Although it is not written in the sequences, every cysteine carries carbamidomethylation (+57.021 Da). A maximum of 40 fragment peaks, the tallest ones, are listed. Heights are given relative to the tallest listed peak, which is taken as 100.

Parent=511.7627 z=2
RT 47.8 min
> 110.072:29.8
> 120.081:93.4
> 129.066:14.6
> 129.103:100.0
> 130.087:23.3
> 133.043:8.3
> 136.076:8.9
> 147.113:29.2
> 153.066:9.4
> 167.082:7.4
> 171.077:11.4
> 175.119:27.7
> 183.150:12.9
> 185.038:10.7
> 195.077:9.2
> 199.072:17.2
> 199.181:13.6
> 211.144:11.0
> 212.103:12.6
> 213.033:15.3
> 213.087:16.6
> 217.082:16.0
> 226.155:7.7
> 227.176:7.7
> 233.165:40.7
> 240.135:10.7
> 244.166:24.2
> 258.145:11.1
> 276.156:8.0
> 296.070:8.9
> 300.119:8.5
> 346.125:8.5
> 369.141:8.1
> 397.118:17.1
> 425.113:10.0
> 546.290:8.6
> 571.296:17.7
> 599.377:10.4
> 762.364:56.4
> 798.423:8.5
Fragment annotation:
m/z 175.119: y1 +R
m/z 546.290: y4 +EIE
m/z 762.364: y6 +SE
m/z 233.165: a2
m/z 346.125: internal SEE
m/z 120.081: imm F
Matches:
- FISEEIER - 0.90
Formula: C45H71N11O16; Calculated mass: 1021.5080 Da; Intensity explained: 31%; Cleavages seen: 3 of 7; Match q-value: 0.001; Source protein: Nesprin-2 (Syne2, Q6ZWQ0); Location: 3464-3471; Protein's organism: Mus musculus; Measured neutral mass: 1021.511 Da; Stretches of unproven order: F1-I2, S3-E4, E5-E7

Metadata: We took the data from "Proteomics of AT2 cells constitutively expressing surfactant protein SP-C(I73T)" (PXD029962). The sample originates from Mus musculus. Experimental condition: strain: C57BL/6J; material: isolated lung alveolar type 2 cells; genotype: wild type (WT/CreERT). Cleavage enzyme: trypsin. Instrument: Q Exactive HF (fragmentation by HCD).